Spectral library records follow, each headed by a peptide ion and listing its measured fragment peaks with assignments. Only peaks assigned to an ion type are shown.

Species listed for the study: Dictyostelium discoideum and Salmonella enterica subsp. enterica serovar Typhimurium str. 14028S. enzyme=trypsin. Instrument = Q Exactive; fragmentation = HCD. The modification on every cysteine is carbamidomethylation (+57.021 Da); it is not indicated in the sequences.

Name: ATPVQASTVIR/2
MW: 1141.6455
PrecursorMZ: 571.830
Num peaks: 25
101.071 8 imm. Q
145.096 14 a2
169.133 75 int(PV-CO)
173.092 13 b2
175.118 14 y1
197.128 42 int(PV)
228.133 5 int(VQ)
252.133 6 b3-H2O
270.143 4 b3
288.202 4 y2
325.186 21 int(PVQ)
378.720 12 y7-H2O++
387.269 4 y3
387.724 4 y7++
396.222 5 int(PVQA)
477.273 6 y9-NH3++
485.785 62 y9++
488.319 6 y4
562.823 8 precursor-H2O++
575.349 25 y5
646.386 52 y6
756.427 4 y7-H2O
774.444 100 y7
873.513 25 y8
970.563 31 y9
Confidence in the match: 0.99

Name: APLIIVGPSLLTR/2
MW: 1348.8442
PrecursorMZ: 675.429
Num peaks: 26
141.102 25 a2
169.097 46 b2
175.118 9 y1
183.148 17 int(PL-CO)
199.180 8 int(LI-CO)
201.123 2 int(SL)
211.144 29 int(PL)
227.175 10 int(LI)
254.184 3 a3
264.170 3 b3-H2O
282.180 71 b3
324.227 31 int(PLI)
367.270 31 a4
395.264 50 b4
437.311 12 int(PLII)
480.351 12 a5
508.346 14 b5
536.378 3 int(PLIIV)
607.415 7 b6
686.417 40 y6
726.414 4 y7-NH3
743.438 100 y7
842.506 98 y8
955.588 97 y9
1068.672 33 y10
1181.755 17 y11
Confidence in the match: 0.99

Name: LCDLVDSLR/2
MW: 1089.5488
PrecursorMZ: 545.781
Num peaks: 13
133.042 6 imm. C(cam)
158.092 9 y1-NH3
175.118 37 y1
201.121 9 int(SL)
246.127 11 a2
274.121 18 b2
276.063 23 int(CD)
375.233 35 y3
389.147 34 b3
490.258 27 y4
589.329 42 y5
702.413 45 y6
817.438 100 y7
Confidence in the match: 0.99